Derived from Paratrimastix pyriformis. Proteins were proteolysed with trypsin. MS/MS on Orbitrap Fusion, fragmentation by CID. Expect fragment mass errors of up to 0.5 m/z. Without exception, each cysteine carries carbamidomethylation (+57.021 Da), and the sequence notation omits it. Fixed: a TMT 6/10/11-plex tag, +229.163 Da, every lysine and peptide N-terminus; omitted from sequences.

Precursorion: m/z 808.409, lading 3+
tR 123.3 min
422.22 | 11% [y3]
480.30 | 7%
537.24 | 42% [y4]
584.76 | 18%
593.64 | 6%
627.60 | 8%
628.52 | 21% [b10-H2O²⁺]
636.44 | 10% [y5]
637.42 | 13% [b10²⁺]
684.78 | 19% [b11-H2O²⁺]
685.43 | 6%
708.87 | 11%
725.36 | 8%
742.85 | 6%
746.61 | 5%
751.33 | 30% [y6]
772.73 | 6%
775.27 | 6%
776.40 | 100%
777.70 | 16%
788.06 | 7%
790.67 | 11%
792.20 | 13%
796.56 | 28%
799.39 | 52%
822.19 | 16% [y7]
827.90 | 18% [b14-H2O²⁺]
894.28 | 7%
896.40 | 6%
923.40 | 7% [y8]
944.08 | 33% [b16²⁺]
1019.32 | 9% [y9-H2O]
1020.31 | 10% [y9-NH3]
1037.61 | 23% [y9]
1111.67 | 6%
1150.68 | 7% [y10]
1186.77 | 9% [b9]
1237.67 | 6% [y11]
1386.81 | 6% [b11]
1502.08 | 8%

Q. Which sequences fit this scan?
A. CVSTVPLSLSINTADVDSCR
Confidence: high
Close rivals: none in contention

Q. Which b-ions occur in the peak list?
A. b9, b10, b11 and b16.

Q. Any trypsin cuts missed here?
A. It has none.